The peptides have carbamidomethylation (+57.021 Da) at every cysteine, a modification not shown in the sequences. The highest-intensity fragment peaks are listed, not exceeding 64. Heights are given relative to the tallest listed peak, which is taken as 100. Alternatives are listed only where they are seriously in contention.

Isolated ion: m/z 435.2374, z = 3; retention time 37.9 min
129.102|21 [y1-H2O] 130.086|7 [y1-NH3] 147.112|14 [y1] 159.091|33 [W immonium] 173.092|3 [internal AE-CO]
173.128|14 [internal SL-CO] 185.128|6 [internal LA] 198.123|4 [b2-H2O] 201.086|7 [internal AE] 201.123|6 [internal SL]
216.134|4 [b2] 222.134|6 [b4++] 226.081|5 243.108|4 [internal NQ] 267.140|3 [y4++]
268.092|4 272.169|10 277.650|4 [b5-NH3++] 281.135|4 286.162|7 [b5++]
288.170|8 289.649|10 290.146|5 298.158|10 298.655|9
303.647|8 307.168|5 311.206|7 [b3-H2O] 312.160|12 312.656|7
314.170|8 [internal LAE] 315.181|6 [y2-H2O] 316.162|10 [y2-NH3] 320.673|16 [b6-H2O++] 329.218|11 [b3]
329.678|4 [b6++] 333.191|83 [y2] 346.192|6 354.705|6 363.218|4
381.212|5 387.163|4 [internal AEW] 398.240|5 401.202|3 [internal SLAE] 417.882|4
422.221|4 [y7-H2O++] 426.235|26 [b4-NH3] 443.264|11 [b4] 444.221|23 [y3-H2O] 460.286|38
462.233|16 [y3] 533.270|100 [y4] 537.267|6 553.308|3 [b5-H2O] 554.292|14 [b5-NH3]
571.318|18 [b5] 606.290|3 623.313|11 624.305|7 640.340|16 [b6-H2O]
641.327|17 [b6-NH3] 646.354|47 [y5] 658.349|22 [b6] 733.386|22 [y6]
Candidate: KSLNQSLAEWK, firm
Modified residues: none | Theoretical neutral mass: 1302.6932 Da | Precursor error: -2.2 ppm | Source protein: Sodium/potassium-transporting ATPase subunit beta-3 (ATP1B3, P54709) | Location: 7-17 | Organism: Homo sapiens | Observed mass: 1302.690 Da | Residues whose order the peaks leave open: K1-S2

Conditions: The biological material was derived from Homo sapiens. Digestion: trypsin. Note that fragmentation was by HCD.